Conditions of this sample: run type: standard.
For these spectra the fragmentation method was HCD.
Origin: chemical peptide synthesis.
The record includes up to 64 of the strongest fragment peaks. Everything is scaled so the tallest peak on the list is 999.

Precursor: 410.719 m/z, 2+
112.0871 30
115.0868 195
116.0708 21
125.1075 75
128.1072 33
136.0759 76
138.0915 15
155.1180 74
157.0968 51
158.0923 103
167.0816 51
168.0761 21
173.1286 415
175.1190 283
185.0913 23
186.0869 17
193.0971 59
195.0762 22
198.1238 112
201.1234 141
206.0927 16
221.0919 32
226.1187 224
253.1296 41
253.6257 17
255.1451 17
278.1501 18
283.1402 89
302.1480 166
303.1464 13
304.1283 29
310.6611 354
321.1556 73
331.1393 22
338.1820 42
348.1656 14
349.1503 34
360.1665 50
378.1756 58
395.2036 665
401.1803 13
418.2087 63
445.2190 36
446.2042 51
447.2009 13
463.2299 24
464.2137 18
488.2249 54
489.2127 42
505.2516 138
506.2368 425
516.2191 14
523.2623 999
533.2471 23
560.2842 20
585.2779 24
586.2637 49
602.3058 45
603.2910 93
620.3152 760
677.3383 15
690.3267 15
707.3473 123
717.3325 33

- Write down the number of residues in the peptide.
  Residue count: 7.

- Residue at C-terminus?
  Arginine, R.

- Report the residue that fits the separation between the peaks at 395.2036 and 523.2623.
  The spacing of 128.0587 matches glutamine (Q), whose residue mass is 128.0586.

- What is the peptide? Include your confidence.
  1. LSPQGYR (0.99)

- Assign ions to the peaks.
  immonium R-NH3 112.09
immonium Y 136.08
int(SP-CO) 157.10
y1-NH3 158.09
int(SP-H2O) 167.08
a2 173.13
y1 175.12
int(SP) 185.09
int(QG) 186.09
int(GY-CO) 193.10
int(PQ-CO) 198.12
b2 201.12
int(GY) 221.09
int(PQ) 226.12
int(PQG) 283.14
y5-NH3^2 302.15
y5^2 310.66
y2-NH3 321.16
y2 338.18
int(QGY) 349.15
y3-NH3 378.18
y3 395.20
int(PQGY) 446.20
y4-H2O 505.25
y4-NH3 506.24
y4 523.26
y5-NH3 603.29
y5 620.32
y6-NH3 690.33
y6 707.35

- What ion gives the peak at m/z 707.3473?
  It is y6 at m/z 707.3473: the last 6 residues (SPQGYR), charge 1+.